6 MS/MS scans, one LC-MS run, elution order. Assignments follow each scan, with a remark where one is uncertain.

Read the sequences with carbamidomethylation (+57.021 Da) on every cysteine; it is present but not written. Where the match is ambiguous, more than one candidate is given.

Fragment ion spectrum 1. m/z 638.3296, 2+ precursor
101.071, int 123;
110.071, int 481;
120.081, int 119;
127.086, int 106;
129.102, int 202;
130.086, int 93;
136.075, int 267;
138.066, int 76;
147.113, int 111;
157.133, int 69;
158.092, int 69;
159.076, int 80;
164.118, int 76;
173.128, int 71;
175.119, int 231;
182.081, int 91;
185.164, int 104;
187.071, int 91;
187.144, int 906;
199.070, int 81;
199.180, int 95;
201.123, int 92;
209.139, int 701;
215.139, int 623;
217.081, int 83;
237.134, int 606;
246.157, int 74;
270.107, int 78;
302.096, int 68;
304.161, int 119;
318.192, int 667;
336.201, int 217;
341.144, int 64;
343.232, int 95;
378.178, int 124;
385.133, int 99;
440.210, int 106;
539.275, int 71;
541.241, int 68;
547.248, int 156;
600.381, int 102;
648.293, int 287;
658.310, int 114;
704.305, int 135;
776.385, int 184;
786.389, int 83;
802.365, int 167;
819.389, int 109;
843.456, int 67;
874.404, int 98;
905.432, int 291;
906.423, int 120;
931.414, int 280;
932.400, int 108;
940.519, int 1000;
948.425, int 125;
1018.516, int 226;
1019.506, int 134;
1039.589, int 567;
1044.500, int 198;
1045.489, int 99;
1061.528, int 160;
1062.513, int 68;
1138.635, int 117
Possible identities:
1. TLIEK[Carbamyl]TNEER - 0.80
Measured neutral mass: 1274.645 Da
Peak identities:
101.071, int 123 unknown;
110.071, int 481 unknown;
120.081, int 119 unknown;
127.086, int 106 unknown;
129.102, int 202 unknown;
130.086, int 93 unknown;
136.075, int 267 unknown;
138.066, int 76 unknown;
147.113, int 111 unknown;
157.133, int 69 unknown;
158.092, int 69 y1-NH3;
159.076, int 80 unknown;
164.118, int 76 unknown;
173.128, int 71 unknown;
175.119, int 231 y1;
182.081, int 91 unknown;
185.164, int 104 unknown;
187.071, int 91 unknown;
187.144, int 906 a2;
199.070, int 81 unknown;
199.180, int 95 unknown;
201.123, int 92 unknown;
209.139, int 701 unknown;
215.139, int 623 b2;
217.081, int 83 unknown;
237.134, int 606 unknown;
246.157, int 74 unknown;
270.107, int 78 unknown;
302.096, int 68 unknown;
304.161, int 119 y2;
318.192, int 667 unknown;
336.201, int 217 unknown;
341.144, int 64 unknown;
343.232, int 95 unknown;
378.178, int 124 unknown;
385.133, int 99 unknown;
440.210, int 106 unknown;
539.275, int 71 unknown;
541.241, int 68 unknown;
547.248, int 156 y4;
600.381, int 102 unknown;
648.293, int 287 y5;
658.310, int 114 unknown;
704.305, int 135 unknown;
776.385, int 184 unknown;
786.389, int 83 unknown;
802.365, int 167 y6-NH3;
819.389, int 109 y6;
843.456, int 67 b7;
874.404, int 98 unknown;
905.432, int 291 unknown;
906.423, int 120 unknown;
931.414, int 280 y7-NH3;
932.400, int 108 unknown;
940.519, int 1000 unknown;
948.425, int 125 unknown;
1018.516, int 226 unknown;
1019.506, int 134 unknown;
1039.589, int 567 unknown;
1044.500, int 198 y8-NH3;
1045.489, int 99 unknown;
1061.528, int 160 y8;
1062.513, int 68 unknown;
1138.635, int 117 unknown

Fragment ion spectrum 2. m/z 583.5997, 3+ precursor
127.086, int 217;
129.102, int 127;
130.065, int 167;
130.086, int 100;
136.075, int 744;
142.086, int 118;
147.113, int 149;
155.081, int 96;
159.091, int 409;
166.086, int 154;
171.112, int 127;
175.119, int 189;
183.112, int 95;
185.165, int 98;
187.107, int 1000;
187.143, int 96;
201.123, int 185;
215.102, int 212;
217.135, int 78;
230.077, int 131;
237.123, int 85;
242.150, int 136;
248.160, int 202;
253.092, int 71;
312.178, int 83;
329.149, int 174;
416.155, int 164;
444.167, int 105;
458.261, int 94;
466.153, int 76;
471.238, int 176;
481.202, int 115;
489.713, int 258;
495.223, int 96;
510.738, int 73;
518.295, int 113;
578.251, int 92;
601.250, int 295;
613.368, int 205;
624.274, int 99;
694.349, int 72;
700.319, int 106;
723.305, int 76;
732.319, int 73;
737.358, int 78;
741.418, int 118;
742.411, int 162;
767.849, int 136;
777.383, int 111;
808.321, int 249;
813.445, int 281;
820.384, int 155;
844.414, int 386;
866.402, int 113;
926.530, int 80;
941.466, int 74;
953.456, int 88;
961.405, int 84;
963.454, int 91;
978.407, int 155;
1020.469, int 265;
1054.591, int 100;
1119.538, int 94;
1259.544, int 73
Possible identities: not identified
Measured neutral mass: 1747.777 Da

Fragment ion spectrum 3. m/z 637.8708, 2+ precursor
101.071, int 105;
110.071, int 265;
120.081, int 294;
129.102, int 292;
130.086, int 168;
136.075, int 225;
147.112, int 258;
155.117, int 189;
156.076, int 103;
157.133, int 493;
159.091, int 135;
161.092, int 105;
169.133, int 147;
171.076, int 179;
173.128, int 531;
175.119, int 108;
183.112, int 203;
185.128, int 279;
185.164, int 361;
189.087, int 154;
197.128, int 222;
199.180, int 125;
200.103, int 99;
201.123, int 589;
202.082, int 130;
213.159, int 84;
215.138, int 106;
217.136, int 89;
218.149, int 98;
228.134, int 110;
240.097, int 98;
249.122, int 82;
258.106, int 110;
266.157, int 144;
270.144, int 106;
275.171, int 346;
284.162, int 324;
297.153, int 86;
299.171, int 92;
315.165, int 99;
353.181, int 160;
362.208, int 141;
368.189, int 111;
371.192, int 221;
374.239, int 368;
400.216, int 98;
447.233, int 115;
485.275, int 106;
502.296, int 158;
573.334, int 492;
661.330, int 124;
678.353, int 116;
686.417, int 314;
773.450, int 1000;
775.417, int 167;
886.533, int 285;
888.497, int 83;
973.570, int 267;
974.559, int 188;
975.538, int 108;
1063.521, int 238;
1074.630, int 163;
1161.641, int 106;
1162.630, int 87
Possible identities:
1. LSTSLSLAQVGAK - 0.99
Calculated monoisotopic mass: 1273.7242 Da
Measured neutral mass: 1273.727 Da
Specificity: one end was not made by the enzyme
Peak identities:
101.071, int 105 Imm-Q;
110.071, int 265 unknown;
120.081, int 294 unknown;
129.102, int 292 y1-H2O;
130.086, int 168 y1-NH3;
136.075, int 225 unknown;
147.112, int 258 y1;
155.117, int 189 unknown;
156.076, int 103 unknown;
157.133, int 493 int. LA-CO;
159.091, int 135 unknown;
161.092, int 105 int. ST-CO;
169.133, int 147 unknown;
171.076, int 179 int. ST-H2O;
173.128, int 531 a2;
175.119, int 108 unknown;
183.112, int 203 b2-H2O;
185.128, int 279 int. LA;
185.164, int 361 unknown;
189.087, int 154 int. ST;
197.128, int 222 unknown;
199.180, int 125 unknown;
200.103, int 99 int. AQ;
201.123, int 589 b2;
202.082, int 130 unknown;
213.159, int 84 unknown;
215.138, int 106 unknown;
217.136, int 89 unknown;
218.149, int 98 y2;
228.134, int 110 int. QV;
240.097, int 98 unknown;
249.122, int 82 unknown;
258.106, int 110 unknown;
266.157, int 144 unknown;
270.144, int 106 unknown;
275.171, int 346 y3;
284.162, int 324 b3-H2O;
297.153, int 86 unknown;
299.171, int 92 int. AQV;
315.165, int 99 unknown;
353.181, int 160 unknown;
362.208, int 141 unknown;
368.189, int 111 unknown;
371.192, int 221 b4-H2O;
374.239, int 368 y4;
400.216, int 98 int. SLAQ;
447.233, int 115 unknown;
485.275, int 106 y5-NH3;
502.296, int 158 unknown;
573.334, int 492 y6;
661.330, int 124 unknown;
678.353, int 116 unknown;
686.417, int 314 y7;
773.450, int 1000 unknown;
775.417, int 167 unknown;
886.533, int 285 y9;
888.497, int 83 unknown;
973.570, int 267 y10;
974.559, int 188 unknown;
975.538, int 108 unknown;
1063.521, int 238 unknown;
1074.630, int 163 unknown;
1161.641, int 106 y12;
1162.630, int 87 unknown

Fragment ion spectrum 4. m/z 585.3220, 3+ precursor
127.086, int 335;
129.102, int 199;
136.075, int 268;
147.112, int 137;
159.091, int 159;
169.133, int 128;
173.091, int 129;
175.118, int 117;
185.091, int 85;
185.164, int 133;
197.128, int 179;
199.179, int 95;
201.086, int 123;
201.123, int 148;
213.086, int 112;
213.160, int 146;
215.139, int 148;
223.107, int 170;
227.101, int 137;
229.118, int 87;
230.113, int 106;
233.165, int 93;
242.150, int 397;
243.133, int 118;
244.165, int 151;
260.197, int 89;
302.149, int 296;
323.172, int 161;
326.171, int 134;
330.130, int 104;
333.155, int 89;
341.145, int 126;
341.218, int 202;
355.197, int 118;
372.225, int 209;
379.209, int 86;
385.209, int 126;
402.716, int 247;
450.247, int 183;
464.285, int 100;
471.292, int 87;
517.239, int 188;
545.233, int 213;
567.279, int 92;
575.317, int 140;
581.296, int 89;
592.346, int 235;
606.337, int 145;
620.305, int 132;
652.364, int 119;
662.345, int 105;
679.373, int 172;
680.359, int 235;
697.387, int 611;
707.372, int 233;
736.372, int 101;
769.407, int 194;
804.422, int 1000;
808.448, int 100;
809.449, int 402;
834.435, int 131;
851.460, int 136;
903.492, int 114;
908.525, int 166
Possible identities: unassigned
Measured neutral mass: 1752.944 Da

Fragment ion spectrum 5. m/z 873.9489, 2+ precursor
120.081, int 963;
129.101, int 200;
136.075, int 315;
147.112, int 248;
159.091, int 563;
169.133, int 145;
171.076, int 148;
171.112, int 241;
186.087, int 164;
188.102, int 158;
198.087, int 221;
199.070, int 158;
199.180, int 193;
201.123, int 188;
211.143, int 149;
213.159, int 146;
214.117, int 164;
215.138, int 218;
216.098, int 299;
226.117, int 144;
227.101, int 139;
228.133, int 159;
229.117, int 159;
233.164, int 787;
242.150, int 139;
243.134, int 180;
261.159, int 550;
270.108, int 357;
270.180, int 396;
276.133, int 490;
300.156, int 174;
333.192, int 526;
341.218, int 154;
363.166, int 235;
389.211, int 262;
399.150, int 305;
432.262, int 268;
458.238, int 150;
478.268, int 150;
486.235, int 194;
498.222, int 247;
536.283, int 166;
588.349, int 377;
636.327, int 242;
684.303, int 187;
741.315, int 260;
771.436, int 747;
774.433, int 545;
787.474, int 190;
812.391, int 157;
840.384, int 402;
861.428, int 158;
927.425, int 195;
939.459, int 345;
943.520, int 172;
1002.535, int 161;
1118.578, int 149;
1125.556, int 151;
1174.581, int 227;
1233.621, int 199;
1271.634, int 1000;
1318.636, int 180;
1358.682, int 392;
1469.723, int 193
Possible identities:
1. IFQSPGDEVWGVVWK - 0.99
Calculated monoisotopic mass: 1745.8777 Da
Measured neutral mass: 1745.883 Da
Specificity: one end was not made by the enzyme
Peak identities:
120.081, int 963 Imm-F;
129.101, int 200 y1-H2O;
136.075, int 315 unknown;
147.112, int 248 y1;
159.091, int 563 Imm-W;
169.133, int 145 unknown;
171.076, int 148 unknown;
171.112, int 241 unknown;
186.087, int 164 unknown;
188.102, int 158 int. QS-CO;
198.087, int 221 int. QS-H2O;
199.070, int 158 unknown;
199.180, int 193 unknown;
201.123, int 188 int. EV-CO;
211.143, int 149 unknown;
213.159, int 146 unknown;
214.117, int 164 unknown;
215.138, int 218 unknown;
216.098, int 299 int. QS;
226.117, int 144 unknown;
227.101, int 139 unknown;
228.133, int 159 unknown;
229.117, int 159 int. EV;
233.164, int 787 a2;
242.150, int 139 unknown;
243.134, int 180 unknown;
261.159, int 550 b2;
270.108, int 357 int. PGD;
270.180, int 396 unknown;
276.133, int 490 int. FQ;
300.156, int 174 unknown;
333.192, int 526 y2;
341.218, int 154 unknown;
363.166, int 235 int. FQS;
389.211, int 262 b3;
399.150, int 305 int. PGDE;
432.262, int 268 y3;
458.238, int 150 b4-H2O;
478.268, int 150 unknown;
486.235, int 194 unknown;
498.222, int 247 int. PGDEV;
536.283, int 166 unknown;
588.349, int 377 y5;
636.327, int 242 y11^2+;
684.303, int 187 unknown;
741.315, int 260 unknown;
771.436, int 747 unknown;
774.433, int 545 y6;
787.474, int 190 unknown;
812.391, int 157 unknown;
840.384, int 402 unknown;
861.428, int 158 unknown;
927.425, int 195 unknown;
939.459, int 345 unknown;
943.520, int 172 unknown;
1002.535, int 161 y8;
1118.578, int 149 unknown;
1125.556, int 151 unknown;
1174.581, int 227 y10;
1233.621, int 199 unknown;
1271.634, int 1000 y11;
1318.636, int 180 unknown;
1358.682, int 392 y12;
1469.723, int 193 y13-NH3

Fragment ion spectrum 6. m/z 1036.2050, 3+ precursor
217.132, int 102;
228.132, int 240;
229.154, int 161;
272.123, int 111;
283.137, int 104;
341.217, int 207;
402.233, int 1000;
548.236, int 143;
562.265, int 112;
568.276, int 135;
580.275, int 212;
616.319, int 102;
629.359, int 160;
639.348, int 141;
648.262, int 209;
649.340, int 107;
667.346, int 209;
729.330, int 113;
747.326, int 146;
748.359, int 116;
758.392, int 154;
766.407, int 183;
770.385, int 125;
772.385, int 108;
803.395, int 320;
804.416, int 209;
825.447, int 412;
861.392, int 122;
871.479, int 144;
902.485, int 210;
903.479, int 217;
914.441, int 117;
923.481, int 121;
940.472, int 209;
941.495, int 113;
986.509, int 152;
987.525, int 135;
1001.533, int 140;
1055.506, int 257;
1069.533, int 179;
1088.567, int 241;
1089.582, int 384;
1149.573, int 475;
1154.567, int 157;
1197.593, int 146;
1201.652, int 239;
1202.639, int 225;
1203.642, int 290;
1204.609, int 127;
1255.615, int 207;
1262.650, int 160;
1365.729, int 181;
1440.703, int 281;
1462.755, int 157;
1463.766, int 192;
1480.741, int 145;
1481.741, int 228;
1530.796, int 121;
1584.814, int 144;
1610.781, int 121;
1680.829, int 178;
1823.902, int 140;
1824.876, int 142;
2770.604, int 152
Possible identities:
1. NIILE[Carboxy]EGKEILVGDVGQTVDDPYATFVK - 0.15
2. NIILEE[Carboxy]GKEILVGDVGQTVDDPYATFVK - 0.15
Measured neutral mass: 3105.593 Da
Peak identities (top candidate):
217.132, int 102 unknown;
228.132, int 240 b2;
229.154, int 161 y2-NH3;
272.123, int 111 int. VGD;
283.137, int 104 unknown;
341.217, int 207 b3;
402.233, int 1000 unknown;
548.236, int 143 unknown;
562.265, int 112 unknown;
568.276, int 135 unknown;
580.275, int 212 int. PYATF;
616.319, int 102 unknown;
629.359, int 160 unknown;
639.348, int 141 unknown;
648.262, int 209 unknown;
649.340, int 107 unknown;
667.346, int 209 unknown;
729.330, int 113 unknown;
747.326, int 146 unknown;
748.359, int 116 unknown;
758.392, int 154 unknown;
766.407, int 183 unknown;
770.385, int 125 y14^2+;
772.385, int 108 unknown;
803.395, int 320 unknown;
804.416, int 209 unknown;
825.447, int 412 y7;
861.392, int 122 unknown;
871.479, int 144 unknown;
902.485, int 210 unknown;
903.479, int 217 unknown;
914.441, int 117 unknown;
923.481, int 121 b8-H2O;
940.472, int 209 y8;
941.495, int 113 b8;
986.509, int 152 unknown;
987.525, int 135 unknown;
1001.533, int 140 unknown;
1055.506, int 257 y9;
1069.533, int 179 unknown;
1088.567, int 241 unknown;
1089.582, int 384 unknown;
1149.573, int 475 unknown;
1154.567, int 157 y10;
1197.593, int 146 unknown;
1201.652, int 239 unknown;
1202.639, int 225 unknown;
1203.642, int 290 unknown;
1204.609, int 127 unknown;
1255.615, int 207 y11;
1262.650, int 160 unknown;
1365.729, int 181 unknown;
1440.703, int 281 y13;
1462.755, int 157 unknown;
1463.766, int 192 unknown;
1480.741, int 145 b27^2+;
1481.741, int 228 unknown;
1530.796, int 121 unknown;
1584.814, int 144 unknown;
1610.781, int 121 unknown;
1680.829, int 178 unknown;
1823.902, int 140 unknown;
1824.876, int 142 unknown;
2770.604, int 152 unknown

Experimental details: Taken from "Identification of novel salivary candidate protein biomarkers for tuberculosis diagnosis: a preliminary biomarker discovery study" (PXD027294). The material is from Homo sapiens. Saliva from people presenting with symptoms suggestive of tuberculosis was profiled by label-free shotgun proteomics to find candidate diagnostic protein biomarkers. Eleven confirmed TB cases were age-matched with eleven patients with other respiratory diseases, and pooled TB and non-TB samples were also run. The sample: material: saliva. Digestion: trypsin. Spectra from Q Exactive, fragmentation method HCD.